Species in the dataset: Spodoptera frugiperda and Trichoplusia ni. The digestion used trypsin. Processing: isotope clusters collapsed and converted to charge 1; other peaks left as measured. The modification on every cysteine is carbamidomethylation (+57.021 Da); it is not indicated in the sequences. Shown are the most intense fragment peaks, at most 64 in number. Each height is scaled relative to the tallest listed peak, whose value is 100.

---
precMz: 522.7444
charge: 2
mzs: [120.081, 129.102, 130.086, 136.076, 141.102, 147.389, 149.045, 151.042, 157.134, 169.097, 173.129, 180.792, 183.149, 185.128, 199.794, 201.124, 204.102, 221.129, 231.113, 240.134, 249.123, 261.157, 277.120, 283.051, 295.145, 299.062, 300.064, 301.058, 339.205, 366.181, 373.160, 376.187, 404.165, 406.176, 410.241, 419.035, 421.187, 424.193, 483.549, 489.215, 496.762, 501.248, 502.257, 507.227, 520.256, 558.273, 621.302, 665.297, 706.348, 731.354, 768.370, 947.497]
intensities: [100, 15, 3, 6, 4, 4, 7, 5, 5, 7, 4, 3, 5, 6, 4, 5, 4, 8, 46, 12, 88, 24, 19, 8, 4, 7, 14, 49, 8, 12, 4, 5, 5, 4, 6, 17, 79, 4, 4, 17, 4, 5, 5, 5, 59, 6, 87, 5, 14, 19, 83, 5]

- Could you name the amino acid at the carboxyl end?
  Lysine (K).

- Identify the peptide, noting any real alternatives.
  #1 EFFTVCNK: high

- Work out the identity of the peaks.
  120.081  F immonium
249.123  a2
621.302  y5
768.370  y6
421.187  y3
520.256  y4
261.157  y2
277.120  b2
129.102  y1-H2O
201.124  int. TV
507.227  b4-H2O
404.165  y3-NH3
173.129  int. TV-CO
424.193  b3
295.145  int. FF
406.176  b3-H2O
130.086  y1-NH3

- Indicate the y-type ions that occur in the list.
  y2, y3, y4, y5 and y6.

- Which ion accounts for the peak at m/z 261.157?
  m/z 261.157 is identified as y2, representing the last 2 residues (NK), charge 1+.